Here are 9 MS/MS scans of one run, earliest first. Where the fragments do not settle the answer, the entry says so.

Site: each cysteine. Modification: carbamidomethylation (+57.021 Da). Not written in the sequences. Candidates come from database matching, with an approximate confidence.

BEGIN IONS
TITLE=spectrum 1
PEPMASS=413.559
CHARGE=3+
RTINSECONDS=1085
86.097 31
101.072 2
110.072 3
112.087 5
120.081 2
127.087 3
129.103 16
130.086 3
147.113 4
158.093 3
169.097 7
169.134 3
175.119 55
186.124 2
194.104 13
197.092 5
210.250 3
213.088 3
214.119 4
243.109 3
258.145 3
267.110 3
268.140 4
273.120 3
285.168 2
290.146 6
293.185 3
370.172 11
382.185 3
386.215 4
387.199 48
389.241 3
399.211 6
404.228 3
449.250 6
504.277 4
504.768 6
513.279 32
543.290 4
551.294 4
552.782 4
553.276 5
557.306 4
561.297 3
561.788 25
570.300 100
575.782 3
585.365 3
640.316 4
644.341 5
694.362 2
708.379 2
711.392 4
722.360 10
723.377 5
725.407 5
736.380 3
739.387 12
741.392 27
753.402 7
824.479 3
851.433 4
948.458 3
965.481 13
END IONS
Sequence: VNNR(me)PSGIPDR - more likely than not, 70%; alternatively none of these - less likely, 30%
Explained peaks: 86.10: imm(L/I); 112.09: imm(R-NH3); 158.09: y1-NH3+; 175.12: y1+; 186.12: a2+; 194.10: y3++; 197.09: b2-NH3+; 213.09: internal PD; 214.12: b2+; 258.15: internal SGI; 273.12: y2-NH3+; 285.17: internal NR(me); 290.15: y2+; 370.17: y3-NH3+; 387.20: y3+; 399.21: internal NNR(me); 504.28: y9-H2O++; 504.77: y9-NH3++; 513.28: y9++; 557.31: y5+; 561.30: y10-H2O++; 561.79: y10-NH3++; 570.30: y10++; 644.34: y6+; 711.39: a7+; 722.36: b7-NH3+; 723.38: y7-H2O+; 739.39: b7+; 741.39: y7+

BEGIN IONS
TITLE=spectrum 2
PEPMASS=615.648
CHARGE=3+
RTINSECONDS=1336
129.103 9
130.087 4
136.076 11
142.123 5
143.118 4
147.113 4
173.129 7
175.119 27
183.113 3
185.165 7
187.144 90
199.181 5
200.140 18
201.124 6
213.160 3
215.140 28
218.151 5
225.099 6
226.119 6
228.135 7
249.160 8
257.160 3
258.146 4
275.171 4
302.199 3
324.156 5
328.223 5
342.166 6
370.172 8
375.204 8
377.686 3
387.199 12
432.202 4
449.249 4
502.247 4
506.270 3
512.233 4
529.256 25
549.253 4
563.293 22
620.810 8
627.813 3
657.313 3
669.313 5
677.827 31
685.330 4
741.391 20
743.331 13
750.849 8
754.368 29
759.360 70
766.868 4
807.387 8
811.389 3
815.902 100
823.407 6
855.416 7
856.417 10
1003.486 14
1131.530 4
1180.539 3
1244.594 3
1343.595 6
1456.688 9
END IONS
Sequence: TIIYNN(deam)NNRPSGIPDR - highly likely, 95%
Explained peaks: 136.08: imm(Y); 175.12: y1+; 187.14: a2+; 215.14: b2+; 258.15: internal SGI; 328.22: b3+; 370.17: y3-NH3+; 387.20: y3+; 449.25: y8++; 506.27: y9++; 563.29: y10++; 620.81: y11++; 669.31: y12-NH3++; 677.83: y12++; 741.39: y7+; 750.85: y13-NH3++; 759.36: y13++; 807.39: y14-NH3++; 815.90: y14++

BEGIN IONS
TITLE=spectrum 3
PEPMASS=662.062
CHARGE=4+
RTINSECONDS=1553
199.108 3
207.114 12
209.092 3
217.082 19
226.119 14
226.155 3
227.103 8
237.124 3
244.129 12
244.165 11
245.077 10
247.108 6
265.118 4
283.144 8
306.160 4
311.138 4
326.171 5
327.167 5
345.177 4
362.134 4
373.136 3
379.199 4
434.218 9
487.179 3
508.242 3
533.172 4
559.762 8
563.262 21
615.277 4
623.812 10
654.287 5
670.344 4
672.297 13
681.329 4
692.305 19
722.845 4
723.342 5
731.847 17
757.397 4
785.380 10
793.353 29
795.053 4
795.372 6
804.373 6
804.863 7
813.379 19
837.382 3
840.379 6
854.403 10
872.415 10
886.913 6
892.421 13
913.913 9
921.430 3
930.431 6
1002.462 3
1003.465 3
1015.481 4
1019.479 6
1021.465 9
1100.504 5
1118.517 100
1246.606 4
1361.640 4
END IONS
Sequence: DEQNKGLSFYTDKPEVTEEQMR with an M+1 precursor - almost certain, 99%
Explained peaks: 199.11: internal PE-CO; 209.09: internal PE-H2O; 217.08: a2+; 226.16: internal KP; 227.10: internal PE; 237.12: internal YT-CO; 244.13: internal DK; 245.08: b2+; 247.11: internal YT-H2O; 265.12: internal YT; 283.14: internal FY-CO; 306.16: y2+; 311.14: internal FY; 326.17: internal PEV; 327.17: internal TDK-H2O; 345.18: internal TDK; 373.14: b3+; 434.22: y3+; 487.18: b4+; 508.24: internal YTDK; 559.76: y9++; 563.26: y4+; 615.28: b5+; 623.81: y10++; 654.29: b6-H2O+; 672.30: b6+; 681.33: y11++; 692.31: y5+; 722.85: y12-H2O++; 723.34: y12-H2O++ isotope; 731.85: y12++; 785.38: b7+; 793.35: y6+; 804.37: y13-H2O++; 804.86: y13-NH3++; 813.38: y13++; 854.40: b8-H2O+; 872.42: b8+; 886.91: y14++; 892.42: y7+; 921.43: y15-H2O++; 930.43: y15++; 1002.46: b9-NH3+; 1003.47: b9-NH3+ isotope; 1015.48: y17++; 1019.48: b9+; 1021.47: y8+; 1100.50: y9-H2O+; 1118.52: y9+; 1246.61: y10+; 1361.64: y11+

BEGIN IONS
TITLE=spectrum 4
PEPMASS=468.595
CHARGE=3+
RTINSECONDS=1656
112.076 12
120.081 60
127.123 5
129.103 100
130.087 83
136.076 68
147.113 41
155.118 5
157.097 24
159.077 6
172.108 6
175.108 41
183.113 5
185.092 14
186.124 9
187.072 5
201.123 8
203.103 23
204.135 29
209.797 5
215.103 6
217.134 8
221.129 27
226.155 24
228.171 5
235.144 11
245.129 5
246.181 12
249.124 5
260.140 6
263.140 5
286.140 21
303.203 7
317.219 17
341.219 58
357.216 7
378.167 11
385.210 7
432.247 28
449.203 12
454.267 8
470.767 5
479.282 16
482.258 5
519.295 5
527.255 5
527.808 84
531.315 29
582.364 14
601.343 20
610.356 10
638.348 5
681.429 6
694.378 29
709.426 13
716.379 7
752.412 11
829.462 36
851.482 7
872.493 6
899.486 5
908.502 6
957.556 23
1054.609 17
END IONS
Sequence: RFPSLFQSHVGK with an M+1 precursor - about even, 40%; alternatively none of these - about even, 60%
Explained peaks: 120.08: imm(F); 129.10: y1-H2O+; 130.09: y1-NH3+; 147.11: y1+; 186.12: y2-H2O+; 204.14: y2+; 303.20: y3+; 482.26: b8++; 601.34: b5+

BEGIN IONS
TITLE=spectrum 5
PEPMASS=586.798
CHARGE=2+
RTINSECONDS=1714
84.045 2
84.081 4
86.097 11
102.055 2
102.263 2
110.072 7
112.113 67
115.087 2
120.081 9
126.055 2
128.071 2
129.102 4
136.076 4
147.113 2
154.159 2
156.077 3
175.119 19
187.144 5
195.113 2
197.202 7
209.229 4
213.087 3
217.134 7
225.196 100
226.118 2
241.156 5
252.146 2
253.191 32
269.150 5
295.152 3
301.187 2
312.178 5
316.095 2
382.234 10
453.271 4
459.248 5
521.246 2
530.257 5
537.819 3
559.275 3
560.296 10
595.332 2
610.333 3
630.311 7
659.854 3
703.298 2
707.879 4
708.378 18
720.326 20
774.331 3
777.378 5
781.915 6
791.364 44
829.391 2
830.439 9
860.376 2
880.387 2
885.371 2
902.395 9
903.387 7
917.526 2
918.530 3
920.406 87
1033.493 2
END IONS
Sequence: (+26)-LLEACTFHR - more likely than not, 80%; alternatively none of these - less likely, 20%
Explained peaks: 84.05: imm(E-H2O); 86.10: imm(L/I); 102.06: imm(E); 110.07: imm(H); 112.11: a1+; 120.08: imm(F); 175.12: y1+; 225.20: a2+; 253.19: b2+; 295.15: y2-NH3+; 312.18: y2+; 382.23: b3+; 453.27: b4+; 459.25: y3+; 560.30: y4+; 703.30: y5-NH3+; 720.33: y5+; 774.33: y6-NH3+; 791.36: y6+; 902.40: y7-H2O+; 903.39: y7-NH3+; 920.41: y7+; 1033.49: y8+

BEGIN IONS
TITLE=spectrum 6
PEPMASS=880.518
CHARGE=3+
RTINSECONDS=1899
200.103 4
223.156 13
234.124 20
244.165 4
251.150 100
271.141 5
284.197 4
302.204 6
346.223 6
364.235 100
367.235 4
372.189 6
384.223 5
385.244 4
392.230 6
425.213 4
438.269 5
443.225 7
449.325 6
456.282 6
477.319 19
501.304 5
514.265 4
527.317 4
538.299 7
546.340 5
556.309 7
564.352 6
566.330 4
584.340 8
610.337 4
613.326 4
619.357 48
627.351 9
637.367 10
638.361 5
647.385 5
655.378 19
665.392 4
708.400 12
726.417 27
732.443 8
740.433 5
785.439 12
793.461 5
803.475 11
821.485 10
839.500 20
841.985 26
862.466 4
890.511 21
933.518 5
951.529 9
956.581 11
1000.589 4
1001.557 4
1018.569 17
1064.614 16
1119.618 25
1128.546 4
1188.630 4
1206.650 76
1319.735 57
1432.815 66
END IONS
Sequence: unassigned

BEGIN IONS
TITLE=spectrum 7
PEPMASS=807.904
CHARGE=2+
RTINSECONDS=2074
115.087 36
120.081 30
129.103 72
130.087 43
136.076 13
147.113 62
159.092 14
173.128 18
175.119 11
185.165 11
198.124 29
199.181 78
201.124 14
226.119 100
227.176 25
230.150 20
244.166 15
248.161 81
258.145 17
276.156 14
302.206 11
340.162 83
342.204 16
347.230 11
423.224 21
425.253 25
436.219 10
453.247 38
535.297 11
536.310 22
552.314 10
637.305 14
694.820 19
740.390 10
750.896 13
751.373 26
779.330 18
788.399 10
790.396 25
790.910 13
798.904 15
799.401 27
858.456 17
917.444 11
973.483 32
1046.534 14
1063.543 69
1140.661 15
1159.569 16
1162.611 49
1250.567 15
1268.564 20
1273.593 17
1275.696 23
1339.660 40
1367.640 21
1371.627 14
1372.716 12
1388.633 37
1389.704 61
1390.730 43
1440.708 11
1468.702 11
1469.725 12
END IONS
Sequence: LLDNWDSLTSTVTK and a sodium ion in place of a proton (+21.982 Da), position not fixed by the fragments - highly likely, 90%
Explained peaks: 129.10: y1-H2O+; 130.09: y1-NH3+; 147.11: y1+; 159.09: imm(W); 199.18: a2+; 227.18: b2+; 230.15: y2-H2O+; 248.16: y2+; 342.20: b3+; 347.23: y3+; 637.31: y11++; 694.82: y12++; 779.33: b6+; 798.90: precursor-H2O++; 799.40: precursor-NH3++; 973.48: y9+; 1159.57: y10+; 1250.57: b11-H2O+; 1273.59: y11+; 1339.66: a12+; 1367.64: b12+; 1388.63: y12+; 1440.71: a13+; 1468.70: b13+

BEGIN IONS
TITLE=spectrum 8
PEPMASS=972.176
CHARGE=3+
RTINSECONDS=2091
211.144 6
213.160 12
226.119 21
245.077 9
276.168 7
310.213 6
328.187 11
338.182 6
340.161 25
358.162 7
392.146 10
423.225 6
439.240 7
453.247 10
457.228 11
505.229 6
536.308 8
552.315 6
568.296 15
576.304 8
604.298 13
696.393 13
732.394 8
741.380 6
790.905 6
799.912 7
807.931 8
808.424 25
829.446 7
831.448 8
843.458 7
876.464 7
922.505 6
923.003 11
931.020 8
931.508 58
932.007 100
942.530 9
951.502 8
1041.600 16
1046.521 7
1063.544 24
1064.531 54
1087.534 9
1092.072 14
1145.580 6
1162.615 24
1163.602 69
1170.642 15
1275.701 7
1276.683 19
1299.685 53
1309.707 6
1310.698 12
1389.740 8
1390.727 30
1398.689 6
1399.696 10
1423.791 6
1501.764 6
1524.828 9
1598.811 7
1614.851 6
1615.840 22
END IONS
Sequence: NLQVALTSKQ(deam)QSLETAMSFVARNTFK with an M+1 precursor - less likely, 25%; alternatively NLQVALTSKQQ(deam)SLETAMSFVARNTFK with an M+1 precursor - less likely, 15%; alternatively NLQVALTSKQQSLETAMSFVARN(deam)TFK with an M+1 precursor - less likely, 5%; alternatively none of these - about even, 55%
Explained peaks under the best match: 338.18: b3-H2O+; 807.93: y14++; 923.00: b17++; 1087.53: y19++; 1299.69: b12+; 1310.70: b24++; 1501.76: y13+; 1524.83: b14-NH3+; 1614.85: y14+

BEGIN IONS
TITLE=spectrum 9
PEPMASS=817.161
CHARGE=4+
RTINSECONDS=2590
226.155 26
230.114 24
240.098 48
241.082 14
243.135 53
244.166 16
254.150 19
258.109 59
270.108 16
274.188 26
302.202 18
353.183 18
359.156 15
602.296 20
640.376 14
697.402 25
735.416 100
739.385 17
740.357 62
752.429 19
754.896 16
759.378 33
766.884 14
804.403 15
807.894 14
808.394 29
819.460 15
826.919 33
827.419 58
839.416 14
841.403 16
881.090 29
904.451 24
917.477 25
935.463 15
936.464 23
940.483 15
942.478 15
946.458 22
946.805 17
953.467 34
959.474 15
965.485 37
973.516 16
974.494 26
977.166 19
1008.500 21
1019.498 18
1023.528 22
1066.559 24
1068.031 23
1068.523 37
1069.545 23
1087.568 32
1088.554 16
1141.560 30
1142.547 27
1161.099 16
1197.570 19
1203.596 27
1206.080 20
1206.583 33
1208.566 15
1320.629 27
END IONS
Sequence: LETPDFELFKDGVTQ(deam)ELVHLNVPAMEHR - more likely than not, 75%; alternatively none of these - less likely, 25%
Explained peaks: 243.14: b2+; 602.30: y10++; 740.36: y6+; 839.42: y7+; 935.46: y8-H2O+; 942.48: b25+++; 953.47: y8+; 1008.50: y26+++; 1023.53: y18++; 1066.56: y9+; 1087.57: y19++; 1161.10: y20++; 1203.60: y10+

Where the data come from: The sample was taken from Ursus arctos arctos. Plasma proteomics of wild subadult Scandinavian brown bears sampled during hibernation (winter) and in the active state (summer). Paired winter and summer samples from the same bears allow identification of proteins linked to hibernation physiology. The sample: material: blood plasma (EDTA); extract: 50K MWCO filter permeate. Enzymatic digestion was performed using trypsin. Precursors were fragmented using HCD; instrument: Q Exactive HF.